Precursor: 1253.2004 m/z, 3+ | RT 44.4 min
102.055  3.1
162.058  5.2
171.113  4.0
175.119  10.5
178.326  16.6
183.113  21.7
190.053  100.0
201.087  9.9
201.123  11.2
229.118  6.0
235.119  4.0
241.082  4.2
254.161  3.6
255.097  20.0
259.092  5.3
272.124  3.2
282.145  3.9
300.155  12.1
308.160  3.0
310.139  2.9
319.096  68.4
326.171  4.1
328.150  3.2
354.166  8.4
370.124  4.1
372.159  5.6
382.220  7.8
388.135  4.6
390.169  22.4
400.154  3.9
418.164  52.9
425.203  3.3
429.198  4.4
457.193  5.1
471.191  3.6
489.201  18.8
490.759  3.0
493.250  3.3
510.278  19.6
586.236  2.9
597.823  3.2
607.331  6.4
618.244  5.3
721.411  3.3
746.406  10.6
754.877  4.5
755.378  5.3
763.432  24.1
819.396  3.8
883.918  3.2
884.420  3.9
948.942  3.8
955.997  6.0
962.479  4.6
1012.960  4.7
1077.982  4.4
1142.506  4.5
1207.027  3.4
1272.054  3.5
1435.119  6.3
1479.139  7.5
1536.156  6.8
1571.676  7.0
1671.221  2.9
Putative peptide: [Acetyl]-M[Oxidation]EVAEANSPTEEEEEEEEEGEETISEPRPHTR [very likely, 90%]
Elemental formula: C151H233N41O69S | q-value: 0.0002 | Precursor neutral mass: 3756.579 Da | Residues whose order the peaks leave open: A6-E15, G20-E26, P27-R28, P29-T31
Assignments:
| m/z | ion |
|---|---|
| 102.055 | E immonium |
| 162.058 | a1 |
| 171.113 | internal VA |
| 175.119 | y1 |
| 183.113 | internal IS-H2O |
| 190.053 | b1 |
| 201.087 | internal AE |
| 201.123 | internal IS |
| 229.118 | internal EV |
| 235.119 | internal PH |
| 241.082 | internal EE-H2O |
| 254.161 | internal PR |
| 255.097 | b2-CH4SO |
| 259.092 | internal EE |
| 272.124 | internal AEA |
| 282.145 | internal EVA-H2O |
| 300.155 | internal EVA |
| 310.139 | internal PTE-H2O |
| 319.096 | b2 |
| 328.150 | internal PTE |
| 354.166 | b3-CH4SO |
| 370.124 | internal EEE-H2O |
| 382.220 | y6++ |
| 388.135 | internal EEE |
| 390.169 | a3 |
| 400.154 | b3-H2O |
| 418.164 | b3 |
| 425.203 | b4-CH4SO |
| 429.198 | internal EVAE |
| 457.193 | internal PTEE |
| 471.191 | b4-H2O |
| 489.201 | b4 |
| 493.250 | y4-NH3 |
| 510.278 | y4 |
| 586.236 | internal PTEEE |
| 618.244 | b5 |
| 746.406 | y6-NH3 |
| 754.877 | y13++ |
| 755.378 | y13++ isotope |
| 763.432 | y6 |
| 819.396 | y14++ |
| 883.918 | y15++ |
| 884.420 | y15++ isotope |
| 962.479 | y8-NH3 |
| 1012.960 | y17++ |

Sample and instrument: Sample species: Mus musculus. Experimental condition: strain: C57BL/6J; material: quadriceps muscle; extract: TiO2 phosphopeptide enrichment (acetyl-lysine flow-through); sex: male; mixed groups: young, aged, aged + Corylin, pooled reference. The peptides come from proteins digested with trypsin. For these measurements the instrument was Orbitrap Fusion Lumos.